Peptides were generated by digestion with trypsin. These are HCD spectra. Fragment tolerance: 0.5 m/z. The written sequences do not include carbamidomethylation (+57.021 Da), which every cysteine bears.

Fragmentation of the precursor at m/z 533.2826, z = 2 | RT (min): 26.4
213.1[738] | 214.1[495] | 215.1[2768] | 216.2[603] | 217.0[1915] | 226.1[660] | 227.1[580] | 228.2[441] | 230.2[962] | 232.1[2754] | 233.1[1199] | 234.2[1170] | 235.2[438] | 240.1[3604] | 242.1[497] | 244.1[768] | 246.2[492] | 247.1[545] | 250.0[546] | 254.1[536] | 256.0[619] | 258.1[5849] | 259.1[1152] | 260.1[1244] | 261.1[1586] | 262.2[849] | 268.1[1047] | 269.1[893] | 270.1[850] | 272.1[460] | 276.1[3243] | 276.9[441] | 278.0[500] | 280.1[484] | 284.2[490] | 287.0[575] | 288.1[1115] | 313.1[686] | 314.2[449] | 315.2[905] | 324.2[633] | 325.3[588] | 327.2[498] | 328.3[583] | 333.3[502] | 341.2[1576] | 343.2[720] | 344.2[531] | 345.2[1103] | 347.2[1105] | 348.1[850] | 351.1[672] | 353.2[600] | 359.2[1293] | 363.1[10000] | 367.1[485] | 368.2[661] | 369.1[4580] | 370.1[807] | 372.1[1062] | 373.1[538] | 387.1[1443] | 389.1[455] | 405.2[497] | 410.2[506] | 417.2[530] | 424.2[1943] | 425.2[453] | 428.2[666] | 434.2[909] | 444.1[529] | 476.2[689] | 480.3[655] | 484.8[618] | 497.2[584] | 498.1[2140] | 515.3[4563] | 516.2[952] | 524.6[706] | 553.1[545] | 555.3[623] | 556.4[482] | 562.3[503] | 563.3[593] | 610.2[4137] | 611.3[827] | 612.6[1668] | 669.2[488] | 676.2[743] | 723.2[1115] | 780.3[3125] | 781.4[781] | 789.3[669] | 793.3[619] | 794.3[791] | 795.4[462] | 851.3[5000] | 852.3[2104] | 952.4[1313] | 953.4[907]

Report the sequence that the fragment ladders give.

The neutral mass calculated from the precursor m/z 533.2826 and charge 2+ is 1064.551 Da.

y ladder from the C-terminus, baseline water + proton = 19.018:
y2 261.1: +242.1 = a mass that would fit E + L/I, or K/Q + N
y3 424.2: +163.1 = Y
y(n) 610.2: +186.0 = a mass that would fit W, or A + D, or E + G, or S + V
y(n) 723.2: +113.0 = L/I
y(n) 780.3: +57.1 = G
y(n) 851.3: +71.0 = A
y(n) 952.4: +101.1 = T
Delta (MH+ - last y): 113.2 = L/I

From a start of one proton (1.007), the b ions read from the N-terminal end:
b2 215.1: +214.1 = a mass that would fit D + V, or L/I + T
b(n) 343.2: +128.1 = a mass that would fit K/Q, or A + G

Result: LTAGL<gap 186.0>Y<gap 242.1>, incomplete where a mass is shown. Read L as L or I.

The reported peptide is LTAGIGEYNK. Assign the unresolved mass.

The gap of 186.0 is GE, calculated 186.064.
The gap of 242.1 is NK, calculated 242.138.
Peptide mass: 1064.550 Da (calculated).

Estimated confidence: firm
Marked peaks: 258.1 -> a3 | 851.3 -> y8 | 610.2 -> y5 | 780.3 -> y7 | 215.1 -> b2 | 852.3 -> y8 isotope | 424.2 -> y3 | 261.1 -> y2 | 952.4 -> y9 | 723.2 -> y6 | 268.1 -> b3-H2O | 953.4 -> y9 isotope | 315.2 -> a4 | 611.3 -> y5 isotope | 781.4 -> y7 isotope | 244.1 -> y2-NH3 | 343.2 -> b4 | 425.2 -> y3 isotope